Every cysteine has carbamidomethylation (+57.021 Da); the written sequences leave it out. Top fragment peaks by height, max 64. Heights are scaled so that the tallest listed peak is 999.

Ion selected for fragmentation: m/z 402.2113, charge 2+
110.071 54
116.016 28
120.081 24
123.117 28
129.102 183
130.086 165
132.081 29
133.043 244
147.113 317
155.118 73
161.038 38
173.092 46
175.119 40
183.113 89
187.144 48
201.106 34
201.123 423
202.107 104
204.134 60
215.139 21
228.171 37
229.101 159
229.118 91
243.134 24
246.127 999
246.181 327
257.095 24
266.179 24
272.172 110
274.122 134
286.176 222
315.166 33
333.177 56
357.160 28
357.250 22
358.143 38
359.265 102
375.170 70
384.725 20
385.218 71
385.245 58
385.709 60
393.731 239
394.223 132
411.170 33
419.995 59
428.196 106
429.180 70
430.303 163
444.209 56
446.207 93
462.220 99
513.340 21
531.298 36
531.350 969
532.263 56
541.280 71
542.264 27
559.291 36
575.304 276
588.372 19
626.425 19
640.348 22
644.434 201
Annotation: 129.102 -> y1-H2O, 130.086 -> y1-NH3, 147.113 -> y1, 201.123 -> a2, 204.134 -> y2, 229.118 -> b2, 315.166 -> y3-H2O, 333.177 -> y3, 444.209 -> y4-H2O, 462.220 -> y4, 575.304 -> y5
Interpretation: DLLEEGK
Confidence in the match: 98%
Chemical formula: C34H58N8O14; Monoisotopic mass: 802.4072 Da; Backbone bonds with an ion: 5 of 6; Protein match: Interferon-induced GTP-binding protein Mx1 (MX1, P20591); Protein positions: 311-317; Precursor neutral mass: 802.408 Da
Likely interfering peptide: CLTAIVK, charge 2, m/z 402.74; its peaks: 246.181 -> y2, 274.122 -> b2, 359.265 -> y3, 375.170 -> b3, 430.303 -> y4, 446.207 -> b4, 531.350 -> y5, 559.291 -> b5, 644.434 -> y6

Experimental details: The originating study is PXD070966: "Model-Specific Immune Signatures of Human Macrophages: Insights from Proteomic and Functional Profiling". Organism of origin: Homo sapiens. The sample: material: PBMC-derived macrophages; treatment: untreated; time: 48 h; medium: RPMI-1640 with 5% human serum and M-CSF. Cleavage enzyme: trypsin. The peptide ions were fragmented by HCD; the mass spectrometer was Orbitrap Exploris 480.